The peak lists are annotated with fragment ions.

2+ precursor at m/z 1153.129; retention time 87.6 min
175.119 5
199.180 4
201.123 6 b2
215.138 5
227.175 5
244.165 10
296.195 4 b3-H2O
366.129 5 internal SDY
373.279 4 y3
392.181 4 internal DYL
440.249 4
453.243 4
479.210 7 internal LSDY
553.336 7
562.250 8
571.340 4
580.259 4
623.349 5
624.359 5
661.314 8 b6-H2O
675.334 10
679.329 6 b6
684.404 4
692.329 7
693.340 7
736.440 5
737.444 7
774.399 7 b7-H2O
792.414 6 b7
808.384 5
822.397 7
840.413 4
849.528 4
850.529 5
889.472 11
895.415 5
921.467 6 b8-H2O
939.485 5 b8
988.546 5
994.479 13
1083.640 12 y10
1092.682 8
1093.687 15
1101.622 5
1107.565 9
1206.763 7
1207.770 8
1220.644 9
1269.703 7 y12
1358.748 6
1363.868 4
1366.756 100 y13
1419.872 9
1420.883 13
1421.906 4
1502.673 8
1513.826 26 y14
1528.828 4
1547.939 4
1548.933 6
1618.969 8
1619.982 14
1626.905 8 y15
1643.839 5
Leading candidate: VTLSDYLFPGEGPQESLVLLK (very likely, 90%)
Backbone bonds with an ion: 7 of 20; Species: Nasonia vitripennis; Precursor neutral mass: 2304.243 Da; Stretches of unproven order: V1-T2, L3-Y6, G10-E11, G12-V18, L19-K21

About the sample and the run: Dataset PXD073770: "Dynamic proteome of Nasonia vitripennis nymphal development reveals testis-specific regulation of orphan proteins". Sample source (organism): Nasonia vitripennis. Protease for the digest: trypsin. The mass spectrometer was Q Exactive HF.